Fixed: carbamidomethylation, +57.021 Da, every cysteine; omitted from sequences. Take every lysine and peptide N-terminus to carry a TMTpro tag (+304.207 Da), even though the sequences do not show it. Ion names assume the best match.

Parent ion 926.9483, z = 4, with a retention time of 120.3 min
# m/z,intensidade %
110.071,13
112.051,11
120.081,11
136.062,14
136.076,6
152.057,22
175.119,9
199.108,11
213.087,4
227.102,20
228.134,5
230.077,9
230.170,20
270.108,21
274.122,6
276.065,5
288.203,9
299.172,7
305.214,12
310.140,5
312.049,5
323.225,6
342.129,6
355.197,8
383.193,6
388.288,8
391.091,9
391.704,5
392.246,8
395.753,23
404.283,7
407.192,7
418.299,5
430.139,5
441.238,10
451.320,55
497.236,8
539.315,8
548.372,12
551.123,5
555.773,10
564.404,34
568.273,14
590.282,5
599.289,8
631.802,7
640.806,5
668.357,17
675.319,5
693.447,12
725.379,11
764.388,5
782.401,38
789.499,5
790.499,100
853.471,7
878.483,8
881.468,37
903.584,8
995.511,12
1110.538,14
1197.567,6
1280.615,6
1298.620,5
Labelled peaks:
451.320 y1 +K
564.404 y2 +L
693.447 y3 +E
790.499 y4 +P
395.753 y4++
903.584 y5 +L
392.246 b1 +S
539.315 b2 +F
668.357 b3 +E
725.379 b4 +G
782.401 b5 +G
881.468 b6 +V
995.511 b7 +N
1110.538 b8 +D
1197.567 b9 +S
1298.620 b10 +T
764.388 b5-H2O
1280.615 b10-H2O
853.471 a6
199.108 int PE-CO
227.102 int PE
228.134 int IN
230.077 int ND
270.108 int PGD
274.122 int CL
276.065 int CD
299.172 int INA
383.193 int PGDI
391.091 int CDD
430.139 int DCPG
497.236 int PGDIN
551.123 int CDDC
568.273 int PGDINA
120.081 immonium F
305.214 tag ion
Top hit: SFEGGVNDSTCLLCDDCPGDINALPELK, probability 0.99
Mods: only the fixed ones
Precursor error: -0.6 ppm
Bond coverage: 15 of 27
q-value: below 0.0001
From protein: Zinc finger E-box-binding homeobox 1 (ZEB1, P37275)
Position in protein: 521-548
Order not shown by the fragments: C11-A23

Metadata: The origin of the sample is Homo sapiens. Protease for the digest: trypsin. The peptide ions were fragmented by HCD; the mass spectrometer was Orbitrap Exploris 480.